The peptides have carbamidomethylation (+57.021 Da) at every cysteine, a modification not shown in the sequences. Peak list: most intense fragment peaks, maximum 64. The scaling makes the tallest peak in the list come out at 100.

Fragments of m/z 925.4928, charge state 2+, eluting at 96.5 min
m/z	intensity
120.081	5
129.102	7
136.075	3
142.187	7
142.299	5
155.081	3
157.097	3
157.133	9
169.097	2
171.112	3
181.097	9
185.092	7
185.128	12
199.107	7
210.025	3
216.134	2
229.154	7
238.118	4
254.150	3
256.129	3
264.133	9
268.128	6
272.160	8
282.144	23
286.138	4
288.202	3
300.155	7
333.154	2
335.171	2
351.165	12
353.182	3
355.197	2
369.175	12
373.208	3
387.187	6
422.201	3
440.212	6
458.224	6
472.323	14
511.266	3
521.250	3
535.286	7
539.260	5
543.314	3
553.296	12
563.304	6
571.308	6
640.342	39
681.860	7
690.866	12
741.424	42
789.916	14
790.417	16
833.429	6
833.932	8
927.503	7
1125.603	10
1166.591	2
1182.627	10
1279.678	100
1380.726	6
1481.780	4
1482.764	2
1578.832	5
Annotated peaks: {"1279.678": "y12", "741.424": "y7", "640.342": "y12++", "282.144": "PTT-H2O internal", "790.417": "y15++ isotope", "472.323": "y4", "789.916": "y15++", "690.866": "y13++", "185.128": "b2", "553.296": "b6-H2O", "1182.627": "y11", "1125.603": "y10", "157.133": "a2", "181.097": "PT-H2O internal", "833.932": "y16++ isotope", "272.160": "b3", "681.860": "y13-H2O++", "300.155": "PTT internal", "185.092": "SP internal", "927.503": "y8", "199.107": "PT internal", "571.308": "b6", "268.128": "SPT-H2O internal", "387.187": "SPTT internal", "563.304": "y10++", "833.429": "y16++", "1380.726": "y13", "539.260": "PGPTW internal", "1578.832": "y15", "238.118": "TPG-H2O internal", "1481.780": "y14", "286.138": "SPT internal", "171.112": "PT-CO internal", "353.182": "TPGP internal", "288.202": "y2", "256.129": "TPG internal", "543.314": "a6", "157.097": "SP-CO internal", "254.150": "b3-H2O", "155.081": "PG internal"}
Leading candidate: AISPTTPGPTWPGDALRL, 99%
Modified residues: none
Calculated monoisotopic mass: 1848.9734 Da
Backbone bonds with an ion: 11 of 17
From protein: Neurochondrin (NCDN, Q9UBB6)
Location: 446-463
Taxon: Homo sapiens
Precursor neutral mass: 1848.971 Da

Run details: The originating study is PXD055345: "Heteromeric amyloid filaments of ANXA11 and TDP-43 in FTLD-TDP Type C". Sample origin: Homo sapiens. Sample details: material: prefrontal cortex, sarkosyl-insoluble filament extract; clinical group: FTLD-TDP type C; extract: sarkosyl-insoluble, chymotrypsin digest; fraction: 2. Digestion protease: chymotrypsin. Tandem mass spectra were obtained on Q Exactive Plus by means of HCD fragmentation.